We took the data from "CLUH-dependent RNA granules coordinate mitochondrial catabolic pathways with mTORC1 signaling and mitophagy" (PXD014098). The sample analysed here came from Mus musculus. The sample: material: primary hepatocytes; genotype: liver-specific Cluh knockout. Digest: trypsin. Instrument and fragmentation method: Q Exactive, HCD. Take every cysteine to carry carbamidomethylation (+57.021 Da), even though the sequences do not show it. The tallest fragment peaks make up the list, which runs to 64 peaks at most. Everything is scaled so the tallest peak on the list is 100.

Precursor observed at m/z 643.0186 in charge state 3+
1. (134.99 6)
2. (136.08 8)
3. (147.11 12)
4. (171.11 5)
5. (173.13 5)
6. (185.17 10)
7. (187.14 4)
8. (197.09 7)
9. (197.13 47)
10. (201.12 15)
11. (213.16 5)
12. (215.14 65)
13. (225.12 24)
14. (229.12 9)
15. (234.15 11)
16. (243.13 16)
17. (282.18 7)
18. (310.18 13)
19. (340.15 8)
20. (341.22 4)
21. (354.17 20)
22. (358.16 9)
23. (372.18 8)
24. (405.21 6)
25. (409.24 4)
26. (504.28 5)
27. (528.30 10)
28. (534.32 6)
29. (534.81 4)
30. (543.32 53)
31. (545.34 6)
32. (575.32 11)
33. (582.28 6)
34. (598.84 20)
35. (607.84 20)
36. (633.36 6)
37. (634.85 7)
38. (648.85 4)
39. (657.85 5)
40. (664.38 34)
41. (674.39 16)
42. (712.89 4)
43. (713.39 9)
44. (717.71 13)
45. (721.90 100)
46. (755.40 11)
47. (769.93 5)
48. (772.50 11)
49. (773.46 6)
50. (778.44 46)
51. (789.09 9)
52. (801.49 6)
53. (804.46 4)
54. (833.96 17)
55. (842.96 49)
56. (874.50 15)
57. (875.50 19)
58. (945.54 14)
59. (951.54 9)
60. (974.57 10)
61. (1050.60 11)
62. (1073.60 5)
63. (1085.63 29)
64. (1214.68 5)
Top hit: EIEIDIEPTDKVERIK [very high]
Calculated monoisotopic mass: 1926.0310 Da
Fragment assignments:
  721.90 y12(2+)
  215.14 a2
  543.32 y9(2+)
  842.96 y14(2+)
  778.44 y13(2+)
  664.38 y11(2+)
  1085.63 y9
  225.12 b2-H2O
  598.84 y10-H2O(2+)
  354.17 b3-H2O
  607.84 y10(2+)
  833.96 y14-H2O(2+)
  243.13 b2
  201.12 internal-ID-CO
  147.11 y1
  772.50 y6
  229.12 internal-ID
  358.16 internal-EID
  713.39 y12-NH3(2+)
  372.18 b3
  340.15 internal-EID-H2O
  582.28 b5-H2O
  545.34 y4
  534.32 y9-H2O(2+)
  1214.68 y10
  769.93 y13-NH3(2+)
  712.89 y12-H2O(2+)
  534.81 y9-NH3(2+)
Likely interfering peptide: VLQATVVAVGSGGK (2+, m/z 643.38): b2 213.16, b3 341.22, y5 405.21, y6 504.28, y7 575.32, y8 674.39, y9 773.46, y10 874.50, y11 945.54, y12 1073.60